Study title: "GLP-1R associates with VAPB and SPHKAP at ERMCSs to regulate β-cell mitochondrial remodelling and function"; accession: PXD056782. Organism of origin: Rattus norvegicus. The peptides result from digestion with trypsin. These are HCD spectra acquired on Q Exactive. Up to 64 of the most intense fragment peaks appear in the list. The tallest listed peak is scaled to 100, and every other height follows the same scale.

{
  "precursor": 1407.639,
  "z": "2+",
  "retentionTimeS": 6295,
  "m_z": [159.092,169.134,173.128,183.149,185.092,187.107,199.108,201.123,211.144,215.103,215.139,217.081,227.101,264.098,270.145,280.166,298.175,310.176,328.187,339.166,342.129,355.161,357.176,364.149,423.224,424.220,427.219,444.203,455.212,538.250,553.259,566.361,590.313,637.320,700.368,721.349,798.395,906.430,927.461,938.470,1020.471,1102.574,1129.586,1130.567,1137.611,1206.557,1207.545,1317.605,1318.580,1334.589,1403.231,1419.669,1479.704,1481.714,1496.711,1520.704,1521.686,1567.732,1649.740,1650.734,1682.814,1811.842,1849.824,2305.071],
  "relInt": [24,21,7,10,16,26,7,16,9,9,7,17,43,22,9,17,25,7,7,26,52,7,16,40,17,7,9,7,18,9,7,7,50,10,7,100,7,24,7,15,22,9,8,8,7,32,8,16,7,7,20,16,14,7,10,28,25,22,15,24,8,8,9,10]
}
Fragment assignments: y2 = 310.18; y3 = 424.22; y4 = 553.26; y6 = 721.35; y8 = 906.43; y9 = 1020.47; y10 = 1206.56; y11 = 1334.59; y12 = 1520.70; y13 = 1649.74; y15 = 1849.82; b2 = 217.08; b3 = 364.15; internal-PED = 342.13; internal-PEDI = 455.21; imm(W) = 159.09; y13 isotope = 1650.73
Proposed peptide: TDFFPEDITVEWQWNGQPAENYK
Conf.: very strong
Alternative assignments: none
Modifications: none
Molecular formula: C130H176N30O41
Theoretical neutral mass: 2813.2609 Da
Intensity explained: 40%
Neutral mass: 2813.263 Da
Stretches of unproven order: T1-D2, F4-I8, T9-V10, G16-Q17, P18-A19, Y22-K23